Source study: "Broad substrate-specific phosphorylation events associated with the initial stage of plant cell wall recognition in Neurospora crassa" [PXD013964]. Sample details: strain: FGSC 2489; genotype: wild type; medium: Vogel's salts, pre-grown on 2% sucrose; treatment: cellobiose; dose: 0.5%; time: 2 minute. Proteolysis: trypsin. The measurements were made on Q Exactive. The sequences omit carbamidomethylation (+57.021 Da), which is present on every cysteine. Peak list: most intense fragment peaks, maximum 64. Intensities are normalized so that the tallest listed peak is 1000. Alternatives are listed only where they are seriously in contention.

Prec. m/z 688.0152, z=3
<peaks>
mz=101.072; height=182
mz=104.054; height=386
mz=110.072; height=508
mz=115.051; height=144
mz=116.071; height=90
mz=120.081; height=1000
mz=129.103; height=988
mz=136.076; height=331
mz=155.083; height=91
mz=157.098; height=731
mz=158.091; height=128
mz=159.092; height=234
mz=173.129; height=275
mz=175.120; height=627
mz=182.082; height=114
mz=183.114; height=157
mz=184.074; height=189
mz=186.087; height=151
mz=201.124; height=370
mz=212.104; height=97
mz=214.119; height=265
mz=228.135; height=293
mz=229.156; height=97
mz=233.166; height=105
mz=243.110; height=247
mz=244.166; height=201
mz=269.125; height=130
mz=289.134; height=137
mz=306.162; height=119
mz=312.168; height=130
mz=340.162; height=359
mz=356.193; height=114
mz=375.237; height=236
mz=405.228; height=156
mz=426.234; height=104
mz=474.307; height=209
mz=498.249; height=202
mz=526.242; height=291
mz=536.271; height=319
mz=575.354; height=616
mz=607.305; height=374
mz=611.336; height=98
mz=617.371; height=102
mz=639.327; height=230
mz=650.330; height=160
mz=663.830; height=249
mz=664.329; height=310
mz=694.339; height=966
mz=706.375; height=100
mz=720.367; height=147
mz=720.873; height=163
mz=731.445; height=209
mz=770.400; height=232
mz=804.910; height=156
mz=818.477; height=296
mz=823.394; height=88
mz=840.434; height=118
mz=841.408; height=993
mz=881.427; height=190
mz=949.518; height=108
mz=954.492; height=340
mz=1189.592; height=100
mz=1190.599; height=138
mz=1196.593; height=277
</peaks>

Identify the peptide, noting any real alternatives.
GVAPGGGAWLGGQLFSAMVMR
Assignment confidence: secure, 99%

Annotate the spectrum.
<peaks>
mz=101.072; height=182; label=immonium Q
mz=104.054; height=386; label=immonium M
mz=110.072; height=508; label=?
mz=115.051; height=144; label=internal-GG
mz=116.071; height=90; label=?
mz=120.081; height=1000; label=immonium F
mz=129.103; height=988; label=a2
mz=136.076; height=331; label=?
mz=155.083; height=91; label=internal-PG
mz=157.098; height=731; label=b2
mz=158.091; height=128; label=y1-NH3
mz=159.092; height=234; label=immonium W
mz=173.129; height=275; label=?
mz=175.120; height=627; label=y1
mz=182.082; height=114; label=?
mz=183.114; height=157; label=?
mz=184.074; height=189; label=?
mz=186.087; height=151; label=internal-GQ
mz=201.124; height=370; label=?
mz=212.104; height=97; label=internal-PGG
mz=214.119; height=265; label=?
mz=228.135; height=293; label=b3
mz=229.156; height=97; label=?
mz=233.166; height=105; label=?
mz=243.110; height=247; label=internal-GGQ
mz=244.166; height=201; label=?
mz=269.125; height=130; label=internal-PGGG
mz=289.134; height=137; label=y2-NH3
mz=306.162; height=119; label=y2
mz=312.168; height=130; label=?
mz=340.162; height=359; label=internal-PGGGA
mz=356.193; height=114; label=internal-LGGQ
mz=375.237; height=236; label=?
mz=405.228; height=156; label=y3
mz=426.234; height=104; label=?
mz=474.307; height=209; label=?
mz=498.249; height=202; label=?
mz=526.242; height=291; label=internal-PGGGAW
mz=536.271; height=319; label=y4
mz=575.354; height=616; label=?
mz=607.305; height=374; label=y5
mz=611.336; height=98; label=?
mz=617.371; height=102; label=?
mz=639.327; height=230; label=?
mz=650.330; height=160; label=?
mz=663.830; height=249; label=?
mz=664.329; height=310; label=?
mz=694.339; height=966; label=y6
mz=706.375; height=100; label=?
mz=720.367; height=147; label=?
mz=720.873; height=163; label=?
mz=731.445; height=209; label=?
mz=770.400; height=232; label=?
mz=804.910; height=156; label=?
mz=818.477; height=296; label=?
mz=823.394; height=88; label=y7-H2O
mz=840.434; height=118; label=?
mz=841.408; height=993; label=y7
mz=881.427; height=190; label=?
mz=949.518; height=108; label=?
mz=954.492; height=340; label=y8
mz=1189.592; height=100; label=?
mz=1190.599; height=138; label=?
mz=1196.593; height=277; label=y11
</peaks>

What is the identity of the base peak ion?
For m/z 120.081, the assignment is immonium F: the immonium ion of phenylalanine.

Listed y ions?
y1, y2, y3, y4, y5, y6, y7, y8 and y11.